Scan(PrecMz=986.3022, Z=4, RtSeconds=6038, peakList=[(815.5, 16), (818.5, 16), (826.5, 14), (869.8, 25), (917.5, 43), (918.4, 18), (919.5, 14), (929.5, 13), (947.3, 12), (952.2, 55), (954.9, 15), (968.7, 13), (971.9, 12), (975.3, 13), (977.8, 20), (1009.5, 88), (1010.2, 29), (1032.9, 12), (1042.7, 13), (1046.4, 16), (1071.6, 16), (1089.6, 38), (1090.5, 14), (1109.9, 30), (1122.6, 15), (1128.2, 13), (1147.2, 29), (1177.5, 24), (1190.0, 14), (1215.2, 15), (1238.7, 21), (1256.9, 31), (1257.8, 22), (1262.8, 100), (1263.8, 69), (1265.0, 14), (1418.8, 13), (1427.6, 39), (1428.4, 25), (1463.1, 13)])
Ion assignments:
y6	917.5
y19++	1427.6
y19+++	952.2
y20++ +A	1463.1
y24+++	1128.2
b5	818.5
b8 +TVA	1089.6
b13++	929.5
b16++ +DFK[+229.1629]	1238.7
b16+++	826.5
b21+++	1009.5
b8-H2O	1071.6
y6 M+1	918.4
b8 M+1	1090.5
Proposed sequence: [+229.1629]-ALFQETVAPAIEK[+229.1629]DFK[+229.1629]EGTFDANNLEK[+229.1629] [90%]
Calculated mass: 3941.1598 Da
Precursor mass error: +5.1 ppm
Intensity explained: 40%
Bonds covered: 7 of 26
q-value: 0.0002
From protein: Large ribosomal subunit protein mL41 (Mrpl41, Q9CQN7)
Taxon: Mus musculus
Residues whose order the peaks leave open: A1-F3, Q4-E5, T6-V7, P9-K13, D14-K16, E17-D21, A22-K27

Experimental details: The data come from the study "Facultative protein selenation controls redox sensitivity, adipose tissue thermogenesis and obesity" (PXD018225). This sample is of Mus musculus origin. Digestion enzyme: trypsin. Acquisition details: instrument LTQ Orbitrap Velos, fragmentation CID. Low-resolution MS/MS; allow 0.5 m/z on fragment masses.